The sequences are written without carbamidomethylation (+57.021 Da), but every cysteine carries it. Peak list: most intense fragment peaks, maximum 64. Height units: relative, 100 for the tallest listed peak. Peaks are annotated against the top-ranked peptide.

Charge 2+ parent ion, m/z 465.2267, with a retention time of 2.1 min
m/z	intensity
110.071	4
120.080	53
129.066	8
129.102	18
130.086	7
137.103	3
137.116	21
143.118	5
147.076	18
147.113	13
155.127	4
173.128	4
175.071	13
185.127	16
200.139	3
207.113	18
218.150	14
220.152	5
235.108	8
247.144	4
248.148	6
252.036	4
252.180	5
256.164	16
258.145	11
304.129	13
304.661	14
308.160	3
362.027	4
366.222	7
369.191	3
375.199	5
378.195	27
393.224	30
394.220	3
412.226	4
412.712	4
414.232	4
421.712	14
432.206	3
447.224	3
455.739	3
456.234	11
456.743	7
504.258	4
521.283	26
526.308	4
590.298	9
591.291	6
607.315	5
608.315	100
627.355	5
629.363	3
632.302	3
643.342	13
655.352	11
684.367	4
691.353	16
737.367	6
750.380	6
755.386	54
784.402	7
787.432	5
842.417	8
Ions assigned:
  185.127 y1
  256.164 y2
  393.224 y3
  521.283 y4
  608.315 y5
  304.661 y5++
  755.386 y6
  378.195 y6++
  842.417 y7
  421.712 y7++
  175.071 b2
  504.258 y4-NH3
  591.291 y5-NH3
  737.367 y6-H2O
  369.191 y6-H2O++
  304.129 b3-H2O
  147.076 a2
  207.113 int SF-CO
  235.108 int SF
  110.071 imm(H)
  120.080 imm(F)
Candidate: SSFSQHAR[Label:13C(6)15N(4)]
P(correct): 0.99
Runners-up: n/a
PTMs: a heavy SILAC label on R8; Chemical formula: C32[13C]6H58N10[15N]4O13; Intensity explained: 61%; Bond coverage: 7 of 7; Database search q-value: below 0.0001; Protein: Prelamin-A/C (LMNA, P02545); Protein positions: 428-435; Protein's organism: Homo sapiens; Precursor neutral mass: 928.439 Da

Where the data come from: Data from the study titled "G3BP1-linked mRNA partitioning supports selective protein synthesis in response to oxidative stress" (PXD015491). The sample is from Homo sapiens. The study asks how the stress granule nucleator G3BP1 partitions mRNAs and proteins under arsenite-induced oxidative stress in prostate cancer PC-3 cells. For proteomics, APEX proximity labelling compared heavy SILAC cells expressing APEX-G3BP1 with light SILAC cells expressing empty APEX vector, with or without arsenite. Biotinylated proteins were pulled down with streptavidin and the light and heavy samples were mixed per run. Sample details: strain: PC-3; material: cells; extract: streptavidin pull-down of APEX-biotinylated proteins; silac mix: light empty-vector APEX control and heavy APEX-G3BP1. The protease used was trypsin. Which instrument and fragmentation? Orbitrap Fusion Lumos and HCD.